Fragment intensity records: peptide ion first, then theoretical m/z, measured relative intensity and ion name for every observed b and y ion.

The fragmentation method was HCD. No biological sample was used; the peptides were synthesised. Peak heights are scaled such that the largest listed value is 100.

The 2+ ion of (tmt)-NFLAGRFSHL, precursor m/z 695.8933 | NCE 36
```text
(132.102, 4) y1+;
(269.161, 52) y2+;
(344.213, 72) b1+;
(356.193, 18) y3+;
(444.766, 31) b6++;
(491.282, 51) b2+;
(503.261, 20) y4+;
(518.300, 8) b7++;
(561.817, 21) b8++;
(604.366, 44) b3+;
(630.346, 100) b9++;
(659.362, 12) y5+;
(675.403, 38) b4+;
(716.384, 20) y6+;
(732.424, 17) b5+;
(787.421, 51) y7+;
(888.525, 9) b6+;
(900.505, 46) y8+;
(1047.573, 60) y9+
```

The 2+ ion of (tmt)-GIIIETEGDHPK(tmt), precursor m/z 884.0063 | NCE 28
```text
(287.192, 6) b1+;
(376.276, 14) y1+;
(400.276, 19) b2+;
(473.328, 100) y2+;
(513.360, 26) b3+;
(610.387, 85) y3+;
(626.444, 20) b4+;
(755.486, 21) b5+;
(782.436, 18) y5+;
(856.534, 7) b6+;
(985.577, 17) b7+;
(1012.526, 14) y7+;
(1141.569, 12) y8+;
(1157.625, 87) b9+;
(1254.653, 16) y9+;
(1294.684, 34) b10+;
(1367.737, 9) y10+
```

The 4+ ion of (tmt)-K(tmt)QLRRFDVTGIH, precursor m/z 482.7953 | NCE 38
```text
(156.077, 100) y1+;
(269.161, 3) y2+;
(294.218, 3) b1++;
(326.182, 1) y3+;
(358.247, 1) b2++;
(380.929, 2) b5+++;
(414.789, 1) b3++;
(429.952, 2) b6+++;
(468.294, 38) b7+++;
(492.840, 2) b4++;
(501.317, 3) b8+++;
(526.298, 2) y5+;
(535.000, 6) b9+++;
(554.007, 33) b10+++;
(570.890, 1) b5++;
(591.701, 6) b11+++;
(701.938, 3) b7++;
(801.996, 1) b9++;
(830.507, 4) b10++
```

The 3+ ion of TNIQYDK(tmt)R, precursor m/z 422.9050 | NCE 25
```text
(175.119, 9) y1+;
(216.098, 26) b2+;
(266.692, 49) y2++;
(324.206, 5) y3++;
(329.182, 7) b3+;
(405.737, 39) y4++;
(469.766, 55) y5++;
(526.309, 100) y6++;
(583.330, 40) y7++
```

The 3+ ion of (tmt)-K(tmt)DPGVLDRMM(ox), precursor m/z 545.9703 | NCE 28
```text
(166.053, 3) y1+;
(294.218, 1) b1++;
(351.731, 100) b2++;
(453.195, 2) y3+;
(478.302, 2) b5++;
(592.358, 3) b7++;
(934.448, 14) y8+
```

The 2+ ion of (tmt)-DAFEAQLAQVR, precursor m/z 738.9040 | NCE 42
```text
(175.119, 90) y1+;
(274.187, 16) y2+;
(345.197, 100) b1+;
(402.246, 10) y3+;
(416.234, 59) b2+;
(473.283, 17) y4+;
(563.303, 50) b3+;
(586.367, 11) y5+;
(692.345, 97) b4+;
(714.426, 8) y6+;
(763.382, 56) b5+;
(785.463, 35) y7+;
(891.441, 67) b6+;
(914.505, 13) y8+;
(1004.525, 14) b7+;
(1061.574, 10) y9+;
(1075.562, 9) b8+;
(1132.611, 38) y10+;
(1203.621, 1) b9+
```

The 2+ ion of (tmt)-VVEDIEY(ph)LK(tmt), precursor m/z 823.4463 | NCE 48
```text
(329.239, 100) b1+;
(376.276, 52) y1+;
(428.307, 34) b2+;
(489.360, 16) y2+;
(557.350, 23) b3+;
(672.377, 88) b4+;
(732.389, 8) y3+;
(785.461, 13) b5+;
(861.432, 3) y4+;
(914.503, 22) b6+;
(974.516, 3) y5+
```

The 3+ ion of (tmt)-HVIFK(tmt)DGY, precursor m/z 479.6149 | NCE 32
```text
(182.081, 20) y1+;
(184.118, 5) b1++;
(233.652, 10) b2++;
(290.194, 10) b3++;
(367.229, 80) b1+;
(466.298, 100) b2+;
(542.358, 19) b5++;
(579.382, 30) b3+;
(599.871, 14) b6++;
(628.382, 14) b7++;
(711.387, 28) y4+;
(858.456, 75) y5+;
(971.540, 9) y6+
```

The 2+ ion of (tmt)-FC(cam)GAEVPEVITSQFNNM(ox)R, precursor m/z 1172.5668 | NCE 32
```text
(175.119, 14) y1+;
(377.239, 32) b1+;
(537.269, 18) b2+;
(594.291, 9) b3+;
(665.328, 23) b4+;
(794.370, 91) b5+;
(893.439, 100) b6+;
(1013.447, 5) y8+;
(1119.534, 14) b8+;
(1218.603, 9) b9+;
(1331.687, 9) b10+;
(1451.695, 14) y12+
```

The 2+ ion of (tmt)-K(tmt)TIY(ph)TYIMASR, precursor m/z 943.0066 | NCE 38
```text
(175.119, 100) y1+;
(262.151, 31) y2+;
(333.188, 45) y3+;
(464.229, 58) y4+;
(573.322, 21) b5++;
(577.313, 21) y5+;
(587.428, 98) b1+;
(654.854, 86) b6++;
(688.476, 17) b2+;
(711.396, 57) b7++;
(740.376, 23) y6+;
(776.916, 22) b8++;
(801.560, 26) b3+;
(841.424, 17) y7+;
(855.951, 24) b10++;
(1044.589, 11) b4+;
(1298.585, 27) y10+
```

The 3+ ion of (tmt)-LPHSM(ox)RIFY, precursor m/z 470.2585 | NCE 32
```text
(182.081, 24) y1+;
(289.187, 33) b3++;
(329.150, 6) y2+;
(332.703, 13) b4++;
(343.254, 100) b1+;
(406.220, 2) b5++;
(440.307, 52) b2+;
(484.271, 8) b6++;
(533.761, 3) y8++;
(540.813, 5) b7++;
(577.366, 7) b3+;
(598.335, 7) y4+;
(614.347, 3) b8++;
(745.370, 5) y5+;
(832.402, 33) y6+;
(969.461, 2) y7+
```

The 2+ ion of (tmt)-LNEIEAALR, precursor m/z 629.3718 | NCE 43
```text
(175.119, 100) y1+;
(288.203, 9) y2+;
(343.254, 28) b1+;
(359.240, 6) y3+;
(430.277, 49) y4+;
(457.297, 21) b2+;
(559.320, 11) y5+;
(586.340, 77) b3+;
(672.404, 23) y6+;
(699.424, 40) b4+;
(801.446, 11) y7+;
(828.466, 63) b5+;
(899.504, 51) b6+;
(915.489, 30) y8+;
(970.541, 27) b7+
```